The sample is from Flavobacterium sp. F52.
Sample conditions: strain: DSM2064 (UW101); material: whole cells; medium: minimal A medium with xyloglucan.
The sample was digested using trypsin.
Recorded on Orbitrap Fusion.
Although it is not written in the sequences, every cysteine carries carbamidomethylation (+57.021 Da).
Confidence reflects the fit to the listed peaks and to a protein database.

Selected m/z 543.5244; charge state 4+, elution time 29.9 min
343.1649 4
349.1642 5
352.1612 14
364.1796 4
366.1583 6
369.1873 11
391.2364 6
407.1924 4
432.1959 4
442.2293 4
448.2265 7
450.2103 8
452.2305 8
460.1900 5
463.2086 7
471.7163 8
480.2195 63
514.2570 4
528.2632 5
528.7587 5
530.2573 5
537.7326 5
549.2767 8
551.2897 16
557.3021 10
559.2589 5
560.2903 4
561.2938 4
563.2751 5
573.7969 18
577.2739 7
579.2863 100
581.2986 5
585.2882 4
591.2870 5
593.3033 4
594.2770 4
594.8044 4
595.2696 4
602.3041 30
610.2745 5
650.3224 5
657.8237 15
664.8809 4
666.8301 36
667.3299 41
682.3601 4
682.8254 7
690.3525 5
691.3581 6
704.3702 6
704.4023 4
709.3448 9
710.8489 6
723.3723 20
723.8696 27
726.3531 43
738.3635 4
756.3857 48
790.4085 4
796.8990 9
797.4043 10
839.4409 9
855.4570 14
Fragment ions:
* 391.2364 = y(3)
* 756.3857 = y(6)
* 855.4570 = y(7)
* 573.7969 = y(10)^2
* 602.3041 = y(11)^2
* 666.8301 = y(12)^2
* 723.3723 = y(13)^2
* 796.8990 = y(14)^2
* 352.1612 = b(3)
* 480.2195 = b(4)
* 579.2863 = b(5)
* 726.3531 = b(6)
* 839.4409 = b(7)
* 657.8237 = y(12)-H2O^2
* 551.2897 = a(5)
* 366.1583 = int PMH
* 442.2293 = int DVQV
* 667.3299 = y(12)^2 isotope
* 723.8696 = y(13)^2 isotope
* 797.4043 = y(14)^2 isotope
Proposed sequence: HDVQVFIEGPGHVPMHMIK
Confidence: 99%
Runners-up: none close
Molecular formula: C98H151N27O25S2
Calculated mass: 2170.0816 Da
Share of listed intensity explained: 69%
Cleavages seen: 10 of 18
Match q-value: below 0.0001
Protein match: Phosphomethylpyrimidine synthase (thiC, A0AAC9CY83)
Residues: 410-428
Measured neutral mass: 2170.068 Da
Stretches of unproven order: H1-V3, P10-H12, P14-H16, M17-K19